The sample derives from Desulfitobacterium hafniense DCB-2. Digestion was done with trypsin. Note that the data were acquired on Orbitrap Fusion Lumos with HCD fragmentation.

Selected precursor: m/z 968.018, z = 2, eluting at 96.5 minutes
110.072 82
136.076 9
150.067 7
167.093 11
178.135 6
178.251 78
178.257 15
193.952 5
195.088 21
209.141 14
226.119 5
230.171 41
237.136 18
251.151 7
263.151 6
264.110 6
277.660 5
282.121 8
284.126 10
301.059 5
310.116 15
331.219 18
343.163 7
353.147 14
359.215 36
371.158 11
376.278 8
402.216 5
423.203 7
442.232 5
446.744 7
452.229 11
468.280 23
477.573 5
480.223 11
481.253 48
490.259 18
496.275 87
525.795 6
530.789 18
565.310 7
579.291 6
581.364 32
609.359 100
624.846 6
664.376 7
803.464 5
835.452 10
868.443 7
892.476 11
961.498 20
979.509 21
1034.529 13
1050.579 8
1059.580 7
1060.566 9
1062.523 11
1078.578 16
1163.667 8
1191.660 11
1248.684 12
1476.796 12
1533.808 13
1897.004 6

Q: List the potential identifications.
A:
#1 [+229.1629]-EHLPEGSVLGLDGHVF (0.99)

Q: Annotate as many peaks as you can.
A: 110.072 immonium H, 167.093 int GH-CO, 195.088 int GH, 209.141 int HV-CO, 230.171 tag ion, 237.136 int HV, 251.151 int HL, 284.126 int PEG, 310.116 int DGH, 331.219 a1+, 343.163 int GLDG, 359.215 b1+, 371.158 int PEGS, 402.216 y3+, 423.203 int LDGH, 468.280 a2+, 496.275 b2+, 530.789 b8-H2O++, 581.364 a3+, 609.359 b3+, 624.846 b10++, 835.452 b5+, 892.476 b6+, 961.498 b7-H2O+, 979.509 b7+, 1050.579 a8+, 1060.566 b8-H2O+, 1078.578 b8+, 1163.667 a9+, 1191.660 b9+, 1248.684 b10+, 1476.796 b12+, 1533.808 b13+

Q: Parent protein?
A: Peptidase M24 (Dhaf_4587, B8FWU0), residues 102 to 117.

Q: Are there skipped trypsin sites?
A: No.

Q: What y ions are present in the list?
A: y3.